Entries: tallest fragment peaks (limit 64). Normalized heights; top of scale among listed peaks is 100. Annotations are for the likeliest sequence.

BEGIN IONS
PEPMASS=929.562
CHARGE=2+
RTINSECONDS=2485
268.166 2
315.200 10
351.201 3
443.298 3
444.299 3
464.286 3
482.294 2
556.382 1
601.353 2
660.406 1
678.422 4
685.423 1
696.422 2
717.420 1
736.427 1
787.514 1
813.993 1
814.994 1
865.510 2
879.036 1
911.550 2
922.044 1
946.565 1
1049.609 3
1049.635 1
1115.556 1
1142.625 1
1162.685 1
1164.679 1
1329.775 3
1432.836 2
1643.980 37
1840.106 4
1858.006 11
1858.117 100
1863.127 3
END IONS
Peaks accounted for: 268.166 (internal PIG), 315.200 (y3+), 443.298 (y4+), 464.286 (b5-H2O+), 482.294 (b5+), 556.382 (y5+), 678.422 (b7-H2O+), 685.423 (y6+), 696.422 (b7+), 717.420 (y13++), 813.993 (y15-NH3++), 879.036 (y16++), 946.565 (b9+), 1049.609 (y9+), 1162.685 (y10+), 1643.980 (y15+), 1858.117 (parent+)
Candidates, best first:
  TLPIGTIIHNIELKPAK (0.99)
Modifications: none
Theoretical neutral mass: 1857.1088 Da
Bond coverage: 11 of 16
Source protein: Large ribosomal subunit protein uL2 (rplB, B8H4D7)
Protein positions: 134-150
Protein's organism: Caulobacter vibrioides
Neutral mass: 1857.109 Da

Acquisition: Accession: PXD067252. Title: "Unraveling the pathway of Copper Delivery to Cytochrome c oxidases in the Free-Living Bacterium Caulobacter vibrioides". The sample was obtained from Caulobacter vibrioides NA1000. Conditions of this sample: strain: NA1000; material: whole cells. Protease for the digest: trypsin. Acquisition instrument: timsTOF Pro.